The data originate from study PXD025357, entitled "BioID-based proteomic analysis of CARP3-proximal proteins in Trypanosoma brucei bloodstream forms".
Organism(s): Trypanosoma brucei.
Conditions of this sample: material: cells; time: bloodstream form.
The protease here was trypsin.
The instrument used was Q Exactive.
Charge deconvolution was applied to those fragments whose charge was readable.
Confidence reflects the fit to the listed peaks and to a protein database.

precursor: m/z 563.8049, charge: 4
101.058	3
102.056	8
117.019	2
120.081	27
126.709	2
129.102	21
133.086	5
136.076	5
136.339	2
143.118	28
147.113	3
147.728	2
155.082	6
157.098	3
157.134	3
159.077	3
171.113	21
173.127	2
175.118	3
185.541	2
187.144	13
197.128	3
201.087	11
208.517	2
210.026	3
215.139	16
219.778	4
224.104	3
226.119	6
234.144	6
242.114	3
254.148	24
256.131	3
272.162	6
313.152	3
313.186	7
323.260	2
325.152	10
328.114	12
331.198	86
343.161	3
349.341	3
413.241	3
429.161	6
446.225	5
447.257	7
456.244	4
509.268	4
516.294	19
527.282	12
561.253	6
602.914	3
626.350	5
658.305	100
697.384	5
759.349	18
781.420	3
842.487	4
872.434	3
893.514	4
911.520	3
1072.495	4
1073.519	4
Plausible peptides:
1. VAPGSTIALGTLVAEITPDDPSK: 0.99
Chemical formula: C99H166N24O35
Calculated mass: 2251.1947 Da
Matched intensity: 76%
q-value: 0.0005
Source protein: Acetyl-CoA carboxylase, putative (Tb08.10K10.720, Q57YR7)
Position in protein: 714-736
Organism: Trypanosoma brucei
Neutral mass: 2251.190 Da
Order not shown by the fragments: V1-A2, P3-I7, L9-E15
Assigned peaks:
| m/z | ion |
|---|---|
| 658.305 | y6 |
| 331.198 | y3 |
| 143.118 | a2 |
| 254.148 | int. LGT-H2O |
| 129.102 | y1-H2O |
| 171.113 | b2 |
| 759.349 | y7 |
| 215.139 | int. TI |
| 187.144 | int. TI-CO |
| 328.114 | int. PDD |
| 527.282 | int. PGSTIA |
| 201.087 | int. AE |
| 102.056 | imm. E |
| 313.186 | y3-H2O |
| 155.082 | int. PG |
| 429.161 | int. TPDD |
| 272.162 | int. LGT |
| 226.119 | int. APG |
| 234.144 | y2 |
| 561.253 | y5 |
| 446.225 | y4 |
| 626.350 | b7 |
| 697.384 | b8 |
| 456.244 | int. PGSTI |
| 343.161 | int. PGST |
| 872.434 | y8 |
| 197.128 | int. TI-H2O |
| 242.114 | int. PGS |
| 313.152 | int. APGS |
| 147.113 | y1 |
| 413.241 | int. LVAE |
| 224.104 | int. PGS-H2O |
| 157.098 | y3-H2O 2+ |
| 159.077 | int. GT |